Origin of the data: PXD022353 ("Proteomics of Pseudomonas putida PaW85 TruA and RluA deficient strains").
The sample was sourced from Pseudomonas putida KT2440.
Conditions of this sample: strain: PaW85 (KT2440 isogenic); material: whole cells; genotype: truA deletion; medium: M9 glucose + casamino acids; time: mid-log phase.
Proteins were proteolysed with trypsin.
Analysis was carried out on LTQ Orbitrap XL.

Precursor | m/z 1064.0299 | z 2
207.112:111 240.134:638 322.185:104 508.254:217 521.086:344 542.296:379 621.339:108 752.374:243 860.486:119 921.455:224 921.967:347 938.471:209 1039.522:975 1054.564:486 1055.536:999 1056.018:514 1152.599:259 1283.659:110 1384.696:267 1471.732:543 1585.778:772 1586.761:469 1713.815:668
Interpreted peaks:
- y2, 322.185
- y4, 508.254
- b5, 542.296
- y5, 621.339
- y6, 752.374
- y16²⁺, 921.455
- y8, 938.471
- y9, 1039.522
- prec-NH3²⁺, 1055.536
- y10, 1152.599
- y11, 1283.659
- y12, 1384.696
- y13, 1471.732
- y14, 1585.778
- y15, 1713.815
Likeliest peptide: GVEKQNSTMITSVMLGEFR 0.75; GVEKQNSTMLTSVMLGEFR 0.25
Neutral mass: 2126.045 Da